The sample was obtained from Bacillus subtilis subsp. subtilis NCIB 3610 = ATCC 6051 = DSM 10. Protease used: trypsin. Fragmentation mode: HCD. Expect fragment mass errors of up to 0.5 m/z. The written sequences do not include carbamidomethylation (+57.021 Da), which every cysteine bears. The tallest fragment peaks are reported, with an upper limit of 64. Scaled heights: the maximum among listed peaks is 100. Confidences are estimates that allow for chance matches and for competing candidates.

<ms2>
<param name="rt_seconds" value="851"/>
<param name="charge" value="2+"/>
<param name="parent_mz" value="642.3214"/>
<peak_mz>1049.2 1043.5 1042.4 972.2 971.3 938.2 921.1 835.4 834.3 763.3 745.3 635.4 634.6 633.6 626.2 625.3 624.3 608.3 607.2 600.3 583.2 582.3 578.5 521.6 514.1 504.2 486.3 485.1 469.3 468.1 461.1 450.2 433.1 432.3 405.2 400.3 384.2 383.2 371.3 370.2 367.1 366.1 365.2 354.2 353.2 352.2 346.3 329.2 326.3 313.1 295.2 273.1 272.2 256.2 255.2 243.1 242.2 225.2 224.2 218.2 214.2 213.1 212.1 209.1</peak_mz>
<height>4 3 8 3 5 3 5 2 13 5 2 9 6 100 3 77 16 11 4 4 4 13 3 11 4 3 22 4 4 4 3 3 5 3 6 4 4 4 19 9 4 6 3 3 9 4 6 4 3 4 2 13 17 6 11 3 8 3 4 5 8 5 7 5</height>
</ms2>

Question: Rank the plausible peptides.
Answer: QLAHAQSSDQAK, firm

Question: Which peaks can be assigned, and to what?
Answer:
214.2	a2
218.2	y2
224.2	b2-H2O
242.2	b2
295.2	b3-H2O
313.1	b3
329.2	y3-NH3
346.3	y3
432.3	b4-H2O
433.1	b4-NH3
450.2	b4
486.3	y9++
504.2	b5-NH3
521.6	y10++ or b5
633.6	p-H2O++
635.4	y6
745.3	y7-H2O
763.3	y7
834.3	y8
835.4	y8 iso1
971.3	y9
972.2	y9 iso1
1042.4	y10
1043.5	y10 iso1

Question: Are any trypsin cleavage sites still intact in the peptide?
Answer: Zero missed sites.

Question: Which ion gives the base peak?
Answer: m/z 633.6 is due to p-H2O++, that is, the whole peptide after loss of water.

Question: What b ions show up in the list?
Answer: b2, b3 and b4.

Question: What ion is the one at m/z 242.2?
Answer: m/z 242.2: b2, the first 2 residues (QL), charge 1+.